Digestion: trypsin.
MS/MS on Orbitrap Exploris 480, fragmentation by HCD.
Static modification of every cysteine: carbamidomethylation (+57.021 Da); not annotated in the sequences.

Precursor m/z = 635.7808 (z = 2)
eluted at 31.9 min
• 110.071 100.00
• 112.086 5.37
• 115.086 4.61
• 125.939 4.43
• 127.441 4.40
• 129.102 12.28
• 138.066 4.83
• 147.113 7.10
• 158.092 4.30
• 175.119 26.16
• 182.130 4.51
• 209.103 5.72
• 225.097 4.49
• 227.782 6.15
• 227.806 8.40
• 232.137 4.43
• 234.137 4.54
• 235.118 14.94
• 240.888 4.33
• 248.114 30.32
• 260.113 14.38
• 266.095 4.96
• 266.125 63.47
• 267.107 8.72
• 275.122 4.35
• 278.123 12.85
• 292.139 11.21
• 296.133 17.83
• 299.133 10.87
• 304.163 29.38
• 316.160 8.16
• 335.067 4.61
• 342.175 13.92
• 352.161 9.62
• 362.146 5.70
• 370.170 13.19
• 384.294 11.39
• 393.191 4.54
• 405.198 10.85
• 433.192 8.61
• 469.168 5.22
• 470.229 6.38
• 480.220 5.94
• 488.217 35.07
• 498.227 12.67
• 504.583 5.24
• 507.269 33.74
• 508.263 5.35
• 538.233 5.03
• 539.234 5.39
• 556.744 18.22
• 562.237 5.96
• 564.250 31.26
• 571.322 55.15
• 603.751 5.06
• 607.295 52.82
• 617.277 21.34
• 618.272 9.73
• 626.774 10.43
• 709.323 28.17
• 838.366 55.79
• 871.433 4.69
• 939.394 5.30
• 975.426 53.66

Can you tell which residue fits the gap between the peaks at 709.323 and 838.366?
With a residue mass of 129.043, glutamate (E) matches the gap of 129.043.

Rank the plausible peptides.
ASHHESN(deam)GFAGR
P(correct): 95%
Also possible: n/a

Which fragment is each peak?
110.071 Imm-H; 112.086 Imm-R-17; 158.092 y1-17; 175.119 y1; 225.097 internal SH; 232.137 y2; 267.107 internal HE; 275.122 internal HH; 278.123 b3-18; 296.133 b3; 405.198 a4; 433.192 b4; 469.168 internal HESN(deam); 488.217 y9^2; 507.269 y5; 556.744 y10^2; 562.237 b5; 626.774 precursor-18^2; 709.323 y7; 838.366 y8; 975.426 y9